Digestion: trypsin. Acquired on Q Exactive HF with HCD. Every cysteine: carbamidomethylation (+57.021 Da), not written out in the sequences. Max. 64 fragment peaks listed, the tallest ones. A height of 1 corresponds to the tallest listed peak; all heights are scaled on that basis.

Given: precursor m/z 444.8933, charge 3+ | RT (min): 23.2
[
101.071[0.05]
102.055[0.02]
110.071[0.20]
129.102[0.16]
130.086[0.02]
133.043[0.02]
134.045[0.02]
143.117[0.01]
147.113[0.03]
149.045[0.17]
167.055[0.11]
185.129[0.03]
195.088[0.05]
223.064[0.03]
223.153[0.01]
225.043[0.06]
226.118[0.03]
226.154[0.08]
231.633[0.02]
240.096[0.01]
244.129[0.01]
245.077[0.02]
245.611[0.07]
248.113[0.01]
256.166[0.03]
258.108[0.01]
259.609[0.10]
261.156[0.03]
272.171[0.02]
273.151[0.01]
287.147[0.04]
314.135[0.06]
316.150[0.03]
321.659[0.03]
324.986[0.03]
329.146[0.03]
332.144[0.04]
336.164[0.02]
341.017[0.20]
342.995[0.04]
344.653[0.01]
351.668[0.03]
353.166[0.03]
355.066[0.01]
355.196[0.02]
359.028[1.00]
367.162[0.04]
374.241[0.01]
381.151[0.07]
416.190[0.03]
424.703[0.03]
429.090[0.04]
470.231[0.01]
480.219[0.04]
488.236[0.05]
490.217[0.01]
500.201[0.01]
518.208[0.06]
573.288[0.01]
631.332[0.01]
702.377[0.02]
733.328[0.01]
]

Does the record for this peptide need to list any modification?
Yes, deamidation on N4.

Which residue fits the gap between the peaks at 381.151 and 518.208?
The residue mass of histidine (H) is 137.059, which matches the gap of 137.057.

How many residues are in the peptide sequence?
Number of residues: 12.

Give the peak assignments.
m/z 147.113: y1 +K
m/z 261.156: y2 +N
m/z 374.241: y3 +L
m/z 702.377: y6 +AEQ
m/z 195.088: b2 +HG
m/z 381.151: b4 +AN(deam)
m/z 518.208: b5 +H
m/z 259.609: b5^2
m/z 316.150: b6^2 +L
m/z 351.668: b7^2 +A
m/z 416.190: b8^2 +E
m/z 480.219: b9^2 +Q
m/z 129.102: y1-H2O
m/z 130.086: y1-NH3
m/z 244.129: y2-NH3
m/z 248.113: b3-H2O
m/z 500.201: b5-H2O
m/z 490.217: a5
m/z 329.146: internal AEQ
m/z 101.071: Q immonium
m/z 102.055: E immonium
m/z 110.071: H immonium

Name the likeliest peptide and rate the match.
HGAN(deam)HLAEQLNK
Conf.: confident
Also possible: n/a

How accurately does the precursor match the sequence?
Computed m/z 444.8933, giving -0.1 ppm error.

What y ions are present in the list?
y1, y2, y3 and y6.